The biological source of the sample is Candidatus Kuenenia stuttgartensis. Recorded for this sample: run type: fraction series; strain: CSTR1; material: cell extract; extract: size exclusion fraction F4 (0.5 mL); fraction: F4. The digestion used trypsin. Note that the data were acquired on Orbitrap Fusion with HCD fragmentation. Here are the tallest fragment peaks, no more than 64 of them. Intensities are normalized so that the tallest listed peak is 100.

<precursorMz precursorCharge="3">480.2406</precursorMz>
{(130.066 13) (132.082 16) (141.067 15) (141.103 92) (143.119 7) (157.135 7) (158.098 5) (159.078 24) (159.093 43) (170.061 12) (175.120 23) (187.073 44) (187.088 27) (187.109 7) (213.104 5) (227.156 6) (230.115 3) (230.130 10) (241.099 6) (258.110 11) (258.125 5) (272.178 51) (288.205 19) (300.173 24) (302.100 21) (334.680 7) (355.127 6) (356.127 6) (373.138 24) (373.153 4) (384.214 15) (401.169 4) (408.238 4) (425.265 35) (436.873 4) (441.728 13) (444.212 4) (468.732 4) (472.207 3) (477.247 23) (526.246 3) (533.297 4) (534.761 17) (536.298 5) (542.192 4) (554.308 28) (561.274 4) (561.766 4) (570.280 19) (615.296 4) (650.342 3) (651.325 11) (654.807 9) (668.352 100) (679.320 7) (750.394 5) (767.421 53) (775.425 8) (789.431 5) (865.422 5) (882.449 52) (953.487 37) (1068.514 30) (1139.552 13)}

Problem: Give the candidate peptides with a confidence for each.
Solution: LWADADVNEHLR (secure, 99%)

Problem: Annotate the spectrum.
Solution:
159.078 → int. AD-CO
159.093 → W immonium
175.120 → y1
187.073 → int. AD
230.130 → int. WA-CO
258.110 → int. ADA
258.125 → int. WA
272.178 → a2
288.205 → y2
300.173 → b2
302.100 → int. DAD
334.680 → y5++
373.138 → int. ADAD
373.153 → int. WAD
384.214 → y6++
401.169 → int. DADV
408.238 → y3-NH3
425.265 → y3
441.728 → y7++
468.732 → y8-NH3++
477.247 → y8++
526.246 → y9-NH3++
534.761 → y9++
536.298 → y4-H2O
554.308 → y4
561.274 → y10-H2O++
561.766 → y10-NH3++
570.280 → y10++
650.342 → y5-H2O
651.325 → y5-NH3
654.807 → y11-NH3++
668.352 → y5
750.394 → y6-NH3
767.421 → y6
865.422 → y7-NH3
882.449 → y7
953.487 → y8
1068.514 → y9
1139.552 → y10

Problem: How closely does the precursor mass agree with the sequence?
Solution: From the calculated m/z, 480.2406, an error of -0.1 ppm follows.

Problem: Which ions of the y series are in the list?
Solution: y1, y2, y3, y4, y5, y6, y7, y8, y9 and y10.

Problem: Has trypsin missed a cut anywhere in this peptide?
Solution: No.